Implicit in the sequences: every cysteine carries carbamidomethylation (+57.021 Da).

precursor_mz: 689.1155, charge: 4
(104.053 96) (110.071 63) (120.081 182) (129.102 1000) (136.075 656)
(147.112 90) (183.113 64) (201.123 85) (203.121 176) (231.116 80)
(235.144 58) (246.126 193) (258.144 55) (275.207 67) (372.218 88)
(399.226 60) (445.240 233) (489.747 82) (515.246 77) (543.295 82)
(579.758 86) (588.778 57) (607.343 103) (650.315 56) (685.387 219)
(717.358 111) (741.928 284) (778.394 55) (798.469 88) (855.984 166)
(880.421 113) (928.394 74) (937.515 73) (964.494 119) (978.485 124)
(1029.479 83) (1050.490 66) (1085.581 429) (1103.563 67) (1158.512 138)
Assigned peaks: {"104.05": "imm(M)", "129.10": "y1-H2O", "136.08": "imm(Y)", "147.11": "y1", "203.12": "a2", "231.12": "b2", "258.14": "internal KE", "275.21": "y2", "372.22": "y6²⁺", "399.23": "internal DILG", "543.30": "y10²⁺", "579.76": "b9²⁺", "607.34": "y11²⁺", "685.39": "y13²⁺", "717.36": "b6", "741.93": "y14²⁺", "798.47": "y15²⁺", "855.98": "y16²⁺", "880.42": "b7", "937.52": "y17²⁺", "1085.58": "y10", "1158.51": "b9"}
First choice: MVKETQYYDILGVKPSASPEEIKK, probability 99%
Molecular formula: C124H201N29O39S; Error: -1.0 ppm; Explained intensity: 71%; Bonds covered: 12 of 23; Protein: DnaJ homolog subfamily A member 4 (DNAJA4, Q8WW22); Position in protein: 1-24

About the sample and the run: The analysed material came from Homo sapiens. Conditions of this sample: material: ejaculated spermatozoa. The peptides result from digestion with trypsin. MS/MS fragmentation: HCD.